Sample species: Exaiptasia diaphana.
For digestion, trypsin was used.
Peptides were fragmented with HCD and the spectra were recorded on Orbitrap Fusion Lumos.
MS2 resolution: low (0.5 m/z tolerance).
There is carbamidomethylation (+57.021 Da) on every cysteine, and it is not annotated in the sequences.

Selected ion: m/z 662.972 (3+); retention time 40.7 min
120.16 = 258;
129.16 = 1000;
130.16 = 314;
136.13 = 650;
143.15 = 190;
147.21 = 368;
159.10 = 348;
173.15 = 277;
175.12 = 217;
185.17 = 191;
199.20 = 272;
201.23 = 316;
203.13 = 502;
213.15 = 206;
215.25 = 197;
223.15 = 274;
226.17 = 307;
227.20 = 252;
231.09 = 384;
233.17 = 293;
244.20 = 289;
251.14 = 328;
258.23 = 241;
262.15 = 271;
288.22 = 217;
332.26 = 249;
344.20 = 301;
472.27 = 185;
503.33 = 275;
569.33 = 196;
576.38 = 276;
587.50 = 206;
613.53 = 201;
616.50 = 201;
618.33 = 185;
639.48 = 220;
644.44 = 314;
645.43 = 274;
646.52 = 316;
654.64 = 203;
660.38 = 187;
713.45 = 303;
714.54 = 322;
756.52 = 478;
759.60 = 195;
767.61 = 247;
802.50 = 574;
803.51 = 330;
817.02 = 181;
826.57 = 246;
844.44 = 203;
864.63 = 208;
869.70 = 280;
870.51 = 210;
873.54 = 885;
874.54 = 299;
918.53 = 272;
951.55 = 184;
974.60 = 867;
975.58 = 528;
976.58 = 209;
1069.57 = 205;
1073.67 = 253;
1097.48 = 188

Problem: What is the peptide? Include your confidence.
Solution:
- TEESLDNEGWLHSGDVAK - 0.99

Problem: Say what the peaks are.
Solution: [(147.21, "y1 +K"), (576.38, "y6"), (713.45, "y7 +H"), (826.57, "y8 +L"), (1069.57, "y10 +GW"), (714.54, "y13^2 +DNE"), (231.09, "b2 +TE"), (918.53, "b8"), (129.16, "y1-H2O"), (472.27, "y5-NH3"), (213.15, "b2-H2O"), (203.13, "a2"), (332.26, "a3"), (159.10, "imm(W)")]

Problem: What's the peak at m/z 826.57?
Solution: What appears at m/z 826.57 is y8, namely the last 8 residues (LHSGDVAK), charge 1+.

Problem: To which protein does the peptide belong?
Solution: long-chain-fatty-acid--CoA ligase (A0A913Y8W1), residues 550 to 567; the same sequence is also encoded elsewhere (other genes: 1).